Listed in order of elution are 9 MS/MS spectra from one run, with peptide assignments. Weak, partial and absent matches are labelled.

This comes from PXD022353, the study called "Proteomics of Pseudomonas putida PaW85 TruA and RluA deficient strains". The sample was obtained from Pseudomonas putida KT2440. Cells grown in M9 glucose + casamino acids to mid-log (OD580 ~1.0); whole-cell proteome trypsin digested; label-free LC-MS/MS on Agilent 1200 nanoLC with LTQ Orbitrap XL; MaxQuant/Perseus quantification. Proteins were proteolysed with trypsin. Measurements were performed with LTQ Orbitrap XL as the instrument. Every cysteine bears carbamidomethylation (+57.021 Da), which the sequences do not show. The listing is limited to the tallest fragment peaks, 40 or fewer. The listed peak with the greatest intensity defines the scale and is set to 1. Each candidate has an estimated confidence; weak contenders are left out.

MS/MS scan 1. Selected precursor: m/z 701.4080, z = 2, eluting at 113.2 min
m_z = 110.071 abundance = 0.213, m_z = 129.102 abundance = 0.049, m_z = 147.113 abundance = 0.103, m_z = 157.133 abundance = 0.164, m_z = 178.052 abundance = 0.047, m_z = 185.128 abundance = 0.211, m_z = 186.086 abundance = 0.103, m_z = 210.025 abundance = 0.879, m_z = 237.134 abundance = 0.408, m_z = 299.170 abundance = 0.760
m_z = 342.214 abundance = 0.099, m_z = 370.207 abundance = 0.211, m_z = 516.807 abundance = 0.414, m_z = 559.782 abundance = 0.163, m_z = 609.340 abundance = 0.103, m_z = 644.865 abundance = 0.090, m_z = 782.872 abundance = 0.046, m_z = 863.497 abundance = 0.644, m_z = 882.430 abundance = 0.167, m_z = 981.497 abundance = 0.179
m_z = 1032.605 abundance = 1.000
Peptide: LANAPFLKVEATK
Confidence in the match: tentative, 45%
Next best: LANAPFIKVEATK (tentative, 45%)
Precursor neutral mass: 1400.801 Da
Fragment ions (best match): 1032.605: y9, 299.170: b3, 516.807: y9²⁺, 185.128: b2, 370.207: b4, 157.133: a2, 147.113: y1, 186.086: AN internal, 609.340: y11²⁺, 342.214: a4, 644.865: y12²⁺, 129.102: y1-H2O

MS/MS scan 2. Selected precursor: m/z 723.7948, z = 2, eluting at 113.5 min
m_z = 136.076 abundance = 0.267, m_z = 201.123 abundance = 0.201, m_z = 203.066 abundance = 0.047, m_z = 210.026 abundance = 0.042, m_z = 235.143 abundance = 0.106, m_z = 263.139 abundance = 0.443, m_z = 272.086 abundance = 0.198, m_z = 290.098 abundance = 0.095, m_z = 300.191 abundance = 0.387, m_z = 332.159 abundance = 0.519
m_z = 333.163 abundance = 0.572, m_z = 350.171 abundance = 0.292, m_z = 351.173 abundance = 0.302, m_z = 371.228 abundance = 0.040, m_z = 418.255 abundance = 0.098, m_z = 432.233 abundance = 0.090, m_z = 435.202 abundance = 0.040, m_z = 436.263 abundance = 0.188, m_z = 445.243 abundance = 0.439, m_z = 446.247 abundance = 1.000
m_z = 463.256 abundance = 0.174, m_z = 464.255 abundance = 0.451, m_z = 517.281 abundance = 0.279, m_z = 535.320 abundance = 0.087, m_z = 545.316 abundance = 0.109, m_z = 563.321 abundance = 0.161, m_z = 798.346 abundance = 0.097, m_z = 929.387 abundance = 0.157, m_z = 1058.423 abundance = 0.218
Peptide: SDSVEMFTDGACK
Confidence in the match: good, 90%
Next best: none
Error: -3.6 ppm | Backbone bonds with an ion: 6 of 12 | Precursor neutral mass: 1445.575 Da
Fragment ions: 1058.423: y9, 272.086: b3-H2O, 929.387: y8, 798.346: y7, 290.098: b3, 203.066: b2, 435.202: y4

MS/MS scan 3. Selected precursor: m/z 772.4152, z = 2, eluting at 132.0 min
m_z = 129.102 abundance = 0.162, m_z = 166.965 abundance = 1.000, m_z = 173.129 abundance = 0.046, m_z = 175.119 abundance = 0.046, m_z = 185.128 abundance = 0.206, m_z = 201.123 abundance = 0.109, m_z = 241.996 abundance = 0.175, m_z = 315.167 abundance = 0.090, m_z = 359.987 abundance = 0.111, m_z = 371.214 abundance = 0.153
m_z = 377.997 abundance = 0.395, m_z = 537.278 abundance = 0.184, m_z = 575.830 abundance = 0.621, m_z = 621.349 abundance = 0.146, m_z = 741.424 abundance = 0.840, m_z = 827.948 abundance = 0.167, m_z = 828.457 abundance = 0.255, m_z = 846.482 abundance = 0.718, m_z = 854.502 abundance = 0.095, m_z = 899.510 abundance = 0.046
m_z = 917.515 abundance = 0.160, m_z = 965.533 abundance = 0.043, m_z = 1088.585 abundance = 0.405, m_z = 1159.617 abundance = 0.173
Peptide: LAEAAGNAPLVSFQR
Confidence in the match: firm, 99%
Next best: none
Error: +0.3 ppm | Backbone bonds with an ion: 7 of 14 | Precursor neutral mass: 1542.816 Da
Fragment ions: 846.482: y7, 1088.585: y10, 185.128: b2, 537.278: y4, 1159.617: y11, 917.515: y8, 175.119: y1, 899.510: y8-H2O

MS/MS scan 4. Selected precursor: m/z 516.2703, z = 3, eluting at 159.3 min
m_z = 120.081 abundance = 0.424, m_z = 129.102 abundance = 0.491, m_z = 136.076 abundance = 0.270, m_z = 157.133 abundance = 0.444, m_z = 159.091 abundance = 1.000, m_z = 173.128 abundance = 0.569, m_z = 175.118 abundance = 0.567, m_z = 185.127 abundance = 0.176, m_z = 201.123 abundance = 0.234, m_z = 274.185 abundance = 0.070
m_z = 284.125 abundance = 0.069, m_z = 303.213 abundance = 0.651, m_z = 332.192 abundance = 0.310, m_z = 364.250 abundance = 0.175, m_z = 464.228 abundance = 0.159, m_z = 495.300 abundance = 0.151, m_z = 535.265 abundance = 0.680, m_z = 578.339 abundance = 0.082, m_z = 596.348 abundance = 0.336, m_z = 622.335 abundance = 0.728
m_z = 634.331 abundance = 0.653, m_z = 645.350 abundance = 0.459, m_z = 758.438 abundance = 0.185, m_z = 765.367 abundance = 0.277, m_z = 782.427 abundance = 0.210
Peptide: RAPAVTWMVASMAR
Confidence in the match: firm, 99%
Next best: none
Error: -1.1 ppm | Backbone bonds with an ion: 7 of 13 | Precursor neutral mass: 1545.789 Da
Fragment ions: 159.091: W immonium, 535.265: y5, 634.331: y6, 173.128: VT-CO internal, 175.118: y1, 596.348: b6, 765.367: y7, 201.123: VT internal, 782.427: b7, 464.228: y4, 495.300: b5, 578.339: b6-H2O

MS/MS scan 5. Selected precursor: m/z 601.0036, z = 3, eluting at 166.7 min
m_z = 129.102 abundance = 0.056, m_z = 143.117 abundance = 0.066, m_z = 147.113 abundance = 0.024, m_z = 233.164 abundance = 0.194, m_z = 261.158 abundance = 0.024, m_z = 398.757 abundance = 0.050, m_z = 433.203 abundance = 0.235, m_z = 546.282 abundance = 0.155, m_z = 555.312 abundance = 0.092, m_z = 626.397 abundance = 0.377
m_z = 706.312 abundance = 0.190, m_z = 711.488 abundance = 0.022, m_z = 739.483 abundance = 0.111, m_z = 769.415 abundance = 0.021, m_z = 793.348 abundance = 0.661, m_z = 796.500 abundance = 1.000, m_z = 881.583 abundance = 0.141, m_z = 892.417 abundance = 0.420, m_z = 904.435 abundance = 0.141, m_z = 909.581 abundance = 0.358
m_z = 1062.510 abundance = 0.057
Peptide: RVVITGLGIVSCLGNDK
Confidence in the match: firm, 99%
Next best: none
Error: -2.1 ppm | Backbone bonds with an ion: 9 of 16 | Precursor neutral mass: 1799.989 Da
Fragment ions: 796.500: b8, 793.348: y7, 892.417: y8, 626.397: b6, 909.581: b9, 433.203: y4, 706.312: y6, 546.282: y5, 739.483: b7, 1062.510: y10, 129.102: y1-H2O, 398.757: b8²⁺, 147.113: y1, 711.488: a7

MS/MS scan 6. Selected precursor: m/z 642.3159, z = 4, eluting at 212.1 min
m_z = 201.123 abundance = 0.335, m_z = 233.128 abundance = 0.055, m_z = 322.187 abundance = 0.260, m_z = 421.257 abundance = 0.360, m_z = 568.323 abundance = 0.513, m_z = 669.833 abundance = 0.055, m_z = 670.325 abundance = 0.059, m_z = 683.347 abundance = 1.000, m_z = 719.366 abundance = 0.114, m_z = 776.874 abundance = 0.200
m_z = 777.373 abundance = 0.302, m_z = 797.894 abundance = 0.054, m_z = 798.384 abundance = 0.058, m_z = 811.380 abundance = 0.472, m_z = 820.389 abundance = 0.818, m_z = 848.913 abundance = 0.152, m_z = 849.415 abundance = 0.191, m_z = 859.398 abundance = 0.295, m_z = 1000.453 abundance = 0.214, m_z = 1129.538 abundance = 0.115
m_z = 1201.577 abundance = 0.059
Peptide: ALERMEELSAAHVDSPFDFVFR
Confidence in the match: firm, 99%
Next best: none
Error: +0.9 ppm | Backbone bonds with an ion: 11 of 21 | Precursor neutral mass: 2565.234 Da
Fragment ions: 683.347: y5, 820.389: b15²⁺, 568.323: y4, 811.380: b15-H2O²⁺, 421.257: y3, 201.123: LS internal, 777.373: b14²⁺ M+1, 859.398: b7, 322.187: y2, 776.874: b14²⁺, 1129.538: y9, 719.366: b13²⁺, 1201.577: b11, 669.833: b12²⁺, 797.894: y14²⁺

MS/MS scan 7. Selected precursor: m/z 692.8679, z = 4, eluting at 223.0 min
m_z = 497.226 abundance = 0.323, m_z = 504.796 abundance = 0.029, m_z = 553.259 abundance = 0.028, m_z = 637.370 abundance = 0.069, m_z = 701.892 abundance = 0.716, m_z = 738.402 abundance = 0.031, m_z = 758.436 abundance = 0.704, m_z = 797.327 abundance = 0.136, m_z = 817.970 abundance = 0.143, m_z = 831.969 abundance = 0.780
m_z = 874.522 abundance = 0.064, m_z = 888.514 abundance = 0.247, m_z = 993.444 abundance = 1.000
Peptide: RGDLSRPLLPPAELFLPVEDCFAR
Confidence in the match: good, 90%
Next best: none
Error: -2.0 ppm | Backbone bonds with an ion: 8 of 23 | Precursor neutral mass: 2767.442 Da
Fragment ions: 993.444: y8, 831.969: b15²⁺, 701.892: b13²⁺, 758.436: b14²⁺, 497.226: y8²⁺, 888.514: b16²⁺, 797.327: y6, 637.370: b12²⁺, 504.796: b9²⁺, 553.259: y4

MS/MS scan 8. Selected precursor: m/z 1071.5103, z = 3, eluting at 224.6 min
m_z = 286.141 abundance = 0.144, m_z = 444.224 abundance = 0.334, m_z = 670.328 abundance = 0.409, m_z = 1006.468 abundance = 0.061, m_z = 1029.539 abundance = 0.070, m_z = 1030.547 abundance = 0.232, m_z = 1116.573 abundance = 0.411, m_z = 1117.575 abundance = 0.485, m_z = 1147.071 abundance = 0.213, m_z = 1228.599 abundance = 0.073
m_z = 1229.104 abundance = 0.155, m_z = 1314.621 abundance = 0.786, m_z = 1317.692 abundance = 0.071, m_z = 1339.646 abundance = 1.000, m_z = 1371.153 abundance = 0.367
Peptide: VEGWLGDYWQQAQAAGIPVHAEFEAFHR
Confidence in the match: good, 90%
Next best: none
Error: -5.4 ppm | Backbone bonds with an ion: 7 of 27 | Precursor neutral mass: 3211.509 Da
Fragment ions: 1339.646: y11, 1314.621: y23²⁺, 670.328: y11²⁺, 1371.153: y24²⁺, 1147.071: y20²⁺, 1229.104: y21²⁺ M+1, 286.141: b3, 1228.599: y21²⁺, 1006.468: y8

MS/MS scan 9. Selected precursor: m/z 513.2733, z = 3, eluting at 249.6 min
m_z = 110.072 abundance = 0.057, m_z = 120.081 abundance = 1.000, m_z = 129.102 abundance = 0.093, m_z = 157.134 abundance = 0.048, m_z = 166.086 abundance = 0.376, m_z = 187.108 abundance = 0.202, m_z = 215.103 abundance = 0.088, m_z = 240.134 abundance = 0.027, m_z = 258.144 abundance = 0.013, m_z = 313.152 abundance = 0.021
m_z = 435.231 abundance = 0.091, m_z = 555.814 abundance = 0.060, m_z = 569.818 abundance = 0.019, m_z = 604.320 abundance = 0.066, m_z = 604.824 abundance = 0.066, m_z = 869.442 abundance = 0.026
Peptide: DVEKLFHVGLSFF
Confidence in the match: good, 90%
Next best: none
Error: +0.3 ppm | Backbone bonds with an ion: 5 of 12 | Precursor neutral mass: 1536.798 Da
Fragment ions: 120.081: F immonium, 166.086: y1, 187.108: a2, 435.231: b7²⁺, 215.103: b2, 604.824: b11-NH3²⁺, 604.320: b11-H2O²⁺, 110.072: H immonium, 240.134: EK-H2O internal, 869.442: b7, 313.152: y2, 569.818: b10²⁺, 258.144: EK internal